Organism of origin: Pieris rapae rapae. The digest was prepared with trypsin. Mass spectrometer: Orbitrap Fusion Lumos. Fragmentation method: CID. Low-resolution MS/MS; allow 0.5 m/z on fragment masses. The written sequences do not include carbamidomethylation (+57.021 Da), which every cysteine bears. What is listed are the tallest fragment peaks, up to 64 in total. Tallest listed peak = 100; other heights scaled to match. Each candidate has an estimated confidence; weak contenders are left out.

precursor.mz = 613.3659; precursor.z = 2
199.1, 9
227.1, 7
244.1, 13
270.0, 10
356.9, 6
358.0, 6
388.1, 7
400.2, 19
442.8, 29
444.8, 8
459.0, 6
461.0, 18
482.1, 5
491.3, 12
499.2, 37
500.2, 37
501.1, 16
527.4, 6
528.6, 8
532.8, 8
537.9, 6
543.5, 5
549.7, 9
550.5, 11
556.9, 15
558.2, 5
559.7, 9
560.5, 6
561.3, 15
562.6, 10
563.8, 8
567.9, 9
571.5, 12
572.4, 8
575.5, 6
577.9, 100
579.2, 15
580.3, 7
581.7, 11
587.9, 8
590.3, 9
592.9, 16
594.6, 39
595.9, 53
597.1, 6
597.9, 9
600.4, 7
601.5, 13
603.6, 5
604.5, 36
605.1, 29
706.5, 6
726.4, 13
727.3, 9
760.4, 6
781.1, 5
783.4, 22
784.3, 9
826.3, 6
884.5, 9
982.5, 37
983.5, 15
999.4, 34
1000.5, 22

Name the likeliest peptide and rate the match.
LIDTGNIVRPK - 99%

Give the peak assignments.
a2	199.1
b2	227.1
y2	244.1
y3	400.2
y8++	442.8
y4	499.2
b5 or y9++	500.2
y10++	556.9
precursor-H2O++	604.5
y6	726.4
y7	783.4
y7 13C	784.3
b8	826.3
y8	884.5
b9	982.5
b9 13C	983.5
y9	999.4
y9 13C	1000.5